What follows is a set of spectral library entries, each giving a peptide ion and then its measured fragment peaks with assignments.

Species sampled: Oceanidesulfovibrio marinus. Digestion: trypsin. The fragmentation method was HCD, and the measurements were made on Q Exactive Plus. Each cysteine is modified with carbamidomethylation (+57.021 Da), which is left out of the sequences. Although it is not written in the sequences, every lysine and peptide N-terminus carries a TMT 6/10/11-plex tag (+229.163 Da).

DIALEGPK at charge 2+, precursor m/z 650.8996
```text
> 110.072 19
> 120.081 4
> 136.075 7
> 141.102 9
> 167.055 5
> 169.097 17
> 175.119 13
> 199.071 9
> 201.066 7
> 217.082 4
> 219.075 4
> 225.042 4
> 229.118 5
> 230.113 9
> 230.170 48 "whole tag"
> 239.095 7
> 248.180 21
> 284.704 5
> 298.139 4
> 299.061 5
> 301.207 4
> 341.017 5
> 345.197 21 "b1"
> 355.069 10
> 359.028 33
> 359.212 6
> 376.275 36 "y1"
> 386.249 18
> 390.713 18
> 429.088 7
> 430.285 6 "a2"
> 447.256 6
> 458.281 12 "b2"
> 472.296 6
> 473.328 12 "y2"
> 490.318 24
> 516.297 27
> 529.317 13 "b3"
> 530.350 26 "y3"
> 603.402 16
> 617.855 8
> 618.354 100
> 641.890 6 "p-18^2"
> 642.403 11 "b4"
> 643.358 8
> 659.393 9 "y4"
> 674.439 9
> 716.354 4
> 734.366 17
> 771.430 6
> 771.504 24
> 772.495 15
> 780.421 5
> 828.467 7 "b6"
> 829.496 6
> 843.514 8 "y6"
> 849.389 8
> 900.534 4
> 932.429 8
> 950.442 8
> 956.597 5 "y7"
> 1142.670 10
> 1145.673 9
> 1178.549 5
```
P(correct): 0.99

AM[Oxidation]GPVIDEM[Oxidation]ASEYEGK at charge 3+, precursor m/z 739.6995
```text
> 102.055 7 "Imm-E"
> 136.075 13 "Imm-Y"
> 175.119 14
> 191.085 7 "internal-M[Oxidation]A-28"
> 199.071 6 "internal-SE-18"
> 217.082 10 "internal-SE"
> 219.079 12 "internal-M[Oxidation]A"
> 229.118 10 "internal-ID"
> 230.170 18 "whole tag"
> 240.133 5
> 245.076 20 "internal-DE"
> 248.180 5
> 258.144 4
> 259.074 8 "internal-EM[Oxidation]-18"
> 265.118 4 "internal-EY-28"
> 270.107 4
> 277.085 12 "internal-EM[Oxidation]"
> 288.101 6
> 293.113 7 "internal-EY"
> 301.206 4 "b1"
> 301.663 4
> 337.198 11
> 351.195 7
> 358.160 10 "internal-IDE"
> 374.101 14 "internal-DEM[Oxidation]-18"
> 376.275 22 "y1"
> 392.111 34 "internal-DEM[Oxidation]"
> 407.738 18
> 433.296 100 "y2"
> 448.242 7 "b2"
> 463.147 4 "internal-DEM[Oxidation]A"
> 465.251 11
> 480.255 11
> 497.282 69
> 505.196 7 "internal-IDEM[Oxidation]"
> 505.263 9 "b3"
> 529.773 12
> 544.329 7 "y3-18"
> 562.339 66 "y3"
> 603.288 6
> 611.351 9
> 637.387 5 "b5-64"
> 641.319 6
> 673.389 8 "a5"
> 675.882 15
> 701.385 59 "b5"
> 707.395 12 "y4-18"
> 707.882 30
> 708.385 42
> 723.340 9
> 725.402 63 "y4"
> 750.470 6 "b6-64"
> 786.474 5 "a6"
> 814.469 64 "b6"
> 821.488 23
> 836.436 5 "y5-18"
> 854.444 19 "y5"
> 865.496 6 "b7-64"
> 929.496 22 "b7"
> 941.476 26 "y6"
> 1012.515 12 "y7"
> 1050.596 6
> 1058.539 19 "b8"
> 1121.631 5
```
P(correct): 0.99